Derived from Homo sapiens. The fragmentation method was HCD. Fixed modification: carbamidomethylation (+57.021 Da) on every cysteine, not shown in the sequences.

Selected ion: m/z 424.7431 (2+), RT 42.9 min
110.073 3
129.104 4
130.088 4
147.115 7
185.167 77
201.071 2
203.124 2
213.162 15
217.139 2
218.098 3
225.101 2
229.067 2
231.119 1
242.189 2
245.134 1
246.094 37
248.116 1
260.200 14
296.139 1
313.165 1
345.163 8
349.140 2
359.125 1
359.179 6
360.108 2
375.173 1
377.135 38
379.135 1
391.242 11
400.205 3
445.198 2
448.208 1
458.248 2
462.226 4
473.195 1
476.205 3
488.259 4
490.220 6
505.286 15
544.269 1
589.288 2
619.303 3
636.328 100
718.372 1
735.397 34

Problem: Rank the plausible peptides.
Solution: LVMNMLK (confident, 99%)

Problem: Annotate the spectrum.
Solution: 147.115 [y(1)], 260.200 [y(2)], 391.242 [y(3)], 505.286 [y(4)], 636.328 [y(5)], 735.397 [y(6)], 213.162 [b(2)], 458.248 [b(4)], 589.288 [b(5)], 129.104 [y(1)-18], 130.088 [y(1)-17], 242.189 [y(2)-18], 488.259 [y(4)-17], 619.303 [y(5)-17], 718.372 [y(6)-17], 185.167 [a(2)], 203.124 [internal-VM-28], 217.139 [internal-ML-28], 218.098 [internal-MN-28], 231.119 [internal-VM], 245.134 [internal-ML], 246.094 [internal-MN], 345.163 [internal-VMN], 359.179 [internal-NML], 377.135 [internal-MNM], 476.205 [internal-VMNM], 490.220 [internal-MNML]